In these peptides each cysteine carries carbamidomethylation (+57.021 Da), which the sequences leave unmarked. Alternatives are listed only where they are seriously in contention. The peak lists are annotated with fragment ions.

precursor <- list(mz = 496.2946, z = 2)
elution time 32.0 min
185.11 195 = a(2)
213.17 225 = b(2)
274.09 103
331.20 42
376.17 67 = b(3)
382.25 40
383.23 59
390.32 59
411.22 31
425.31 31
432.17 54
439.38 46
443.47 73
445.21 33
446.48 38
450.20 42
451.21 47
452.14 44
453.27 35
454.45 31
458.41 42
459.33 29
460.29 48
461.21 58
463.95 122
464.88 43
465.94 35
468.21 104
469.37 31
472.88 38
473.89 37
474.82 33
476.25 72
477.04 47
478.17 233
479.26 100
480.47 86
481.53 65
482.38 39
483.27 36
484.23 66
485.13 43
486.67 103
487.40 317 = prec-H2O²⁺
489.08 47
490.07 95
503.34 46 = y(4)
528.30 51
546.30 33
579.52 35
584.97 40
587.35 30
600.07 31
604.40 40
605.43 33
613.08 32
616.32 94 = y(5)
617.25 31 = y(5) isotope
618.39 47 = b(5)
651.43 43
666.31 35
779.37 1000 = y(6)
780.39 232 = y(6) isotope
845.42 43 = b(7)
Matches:
  VIYLEVQK: 99%
Chemical formula: C47H78N10O13; Precursor error: -0.3 ppm; Matched intensity: 45%; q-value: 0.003; Precursor neutral mass: 990.575 Da; Termini: one end was not made by the enzyme; Residues whose order the peaks leave open: V1-I2, V6-Q7

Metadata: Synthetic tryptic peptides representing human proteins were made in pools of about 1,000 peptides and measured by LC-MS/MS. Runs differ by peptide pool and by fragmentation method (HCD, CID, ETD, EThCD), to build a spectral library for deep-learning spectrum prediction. Sample conditions: run type: standard; material: synthetic tryptic peptide pool. Acquired on Orbitrap Fusion ETD with CID. The fragment scans are low resolution (about ±0.5 m/z). These are synthetic peptides, not a digest.